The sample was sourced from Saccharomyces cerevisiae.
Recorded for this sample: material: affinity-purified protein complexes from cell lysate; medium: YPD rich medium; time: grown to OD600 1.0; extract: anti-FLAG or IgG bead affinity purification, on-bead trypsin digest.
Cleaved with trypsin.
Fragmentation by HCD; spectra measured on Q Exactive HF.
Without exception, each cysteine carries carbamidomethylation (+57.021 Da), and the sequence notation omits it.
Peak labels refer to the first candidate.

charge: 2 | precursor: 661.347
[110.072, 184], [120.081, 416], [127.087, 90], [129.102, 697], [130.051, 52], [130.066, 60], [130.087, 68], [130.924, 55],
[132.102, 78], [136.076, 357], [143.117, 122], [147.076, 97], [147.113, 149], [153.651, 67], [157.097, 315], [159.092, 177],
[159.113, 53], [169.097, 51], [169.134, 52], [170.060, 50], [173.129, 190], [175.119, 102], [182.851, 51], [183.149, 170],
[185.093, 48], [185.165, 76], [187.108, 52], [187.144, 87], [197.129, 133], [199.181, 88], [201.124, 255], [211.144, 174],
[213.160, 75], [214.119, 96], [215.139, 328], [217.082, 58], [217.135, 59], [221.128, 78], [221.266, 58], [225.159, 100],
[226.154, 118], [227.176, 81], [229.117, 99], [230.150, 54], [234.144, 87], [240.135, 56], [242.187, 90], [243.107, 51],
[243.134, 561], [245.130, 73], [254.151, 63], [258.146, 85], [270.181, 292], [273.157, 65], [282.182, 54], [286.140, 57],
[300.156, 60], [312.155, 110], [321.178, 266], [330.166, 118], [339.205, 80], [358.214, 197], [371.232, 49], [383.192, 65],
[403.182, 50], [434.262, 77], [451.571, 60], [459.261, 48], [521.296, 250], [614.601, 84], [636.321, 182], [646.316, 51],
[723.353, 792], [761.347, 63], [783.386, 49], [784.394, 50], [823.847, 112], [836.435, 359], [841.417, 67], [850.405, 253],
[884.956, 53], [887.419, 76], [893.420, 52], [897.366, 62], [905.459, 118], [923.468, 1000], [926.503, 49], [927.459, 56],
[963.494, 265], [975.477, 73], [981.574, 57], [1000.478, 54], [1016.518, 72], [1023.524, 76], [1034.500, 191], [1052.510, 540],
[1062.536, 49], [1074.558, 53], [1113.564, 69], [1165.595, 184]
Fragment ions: 147.113 y1 +K, 234.144 y2 +S, 321.178 y3 +S, 434.262 y4 +L, 521.296 y5 +S, 636.321 y6 +D, 723.353 y7 +S, 836.435 y8 +I, 923.468 y9 +S, 1052.510 y10 +E, 1165.595 y11 +L, 157.097 b2 +GV, 270.181 b3 +L, 130.087 y1-NH3, 905.459 y9-H2O, 1034.500 y10-H2O, 783.386 b8-H2O, 129.102 a2, 242.187 a3, 173.129 int. SI-CO, 185.165 int. VL-CO, 201.124 int. SI, 213.160 int. VL, 215.139 int. LE-CO, 217.082 int. ES, 243.134 int. LE, 312.155 int. LES-H2O, 330.166 int. LES, 403.182 int. SISD, 784.394 b8-H2O isotope
Candidate: GVLESISDSLSSK, probability 99%
PTMs: none; Calculated mass: 1320.6773 Da; Share of listed intensity explained: 54%; Bonds covered: 11 of 12; Species: Saccharomyces cerevisiae; Neutral mass: 1320.679 Da; Order taken from the database: G1-V2